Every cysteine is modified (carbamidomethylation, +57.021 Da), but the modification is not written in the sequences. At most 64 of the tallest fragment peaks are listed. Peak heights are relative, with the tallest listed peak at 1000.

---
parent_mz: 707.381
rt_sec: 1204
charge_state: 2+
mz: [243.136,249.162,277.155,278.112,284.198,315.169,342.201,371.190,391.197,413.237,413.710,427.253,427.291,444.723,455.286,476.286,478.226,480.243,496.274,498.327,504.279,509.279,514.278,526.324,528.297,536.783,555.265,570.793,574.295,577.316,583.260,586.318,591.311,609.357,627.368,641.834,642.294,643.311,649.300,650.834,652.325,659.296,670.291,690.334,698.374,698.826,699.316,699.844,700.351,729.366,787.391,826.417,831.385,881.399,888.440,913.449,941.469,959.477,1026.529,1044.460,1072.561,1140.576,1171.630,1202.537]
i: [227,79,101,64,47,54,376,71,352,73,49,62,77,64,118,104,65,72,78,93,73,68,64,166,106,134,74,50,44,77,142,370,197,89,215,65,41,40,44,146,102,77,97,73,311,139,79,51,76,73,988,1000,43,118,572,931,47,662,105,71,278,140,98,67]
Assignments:
ion	m/z
y5	690.334
y6 +P	787.391
y7 +T	888.440
y7^2	444.723
y8 +A	959.477
y8^2	480.243
y9 +L	1072.561
y9^2	536.783
y10 +V	1171.630
y10^2	586.318
y11^2 +E	650.834
b2 +IE	243.136
b3 +V	342.201
b4 +L	455.286
b5 +A	526.324
b6 +T	627.368
y8-18	941.469
y10-18^2	577.316
y11-18^2	641.834
b6-18	609.357
a4	427.291
a5	498.327
p-18^2	698.374
internal-VLA	284.198
internal-EVLA	413.237
Candidate peptides:
  IEVLATPEEERK (near certain)
Monoisotopic mass: 1412.7511 Da
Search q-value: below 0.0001
Neutral mass: 1412.747 Da

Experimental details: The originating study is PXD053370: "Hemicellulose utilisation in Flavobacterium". Sample from Flavobacterium sp. F52. Sample details: strain: DSM2064 (UW101); material: whole cells; medium: minimal A medium with xyloglucan. The peptides come from proteins digested with trypsin. The mass spectrometer was Orbitrap Fusion.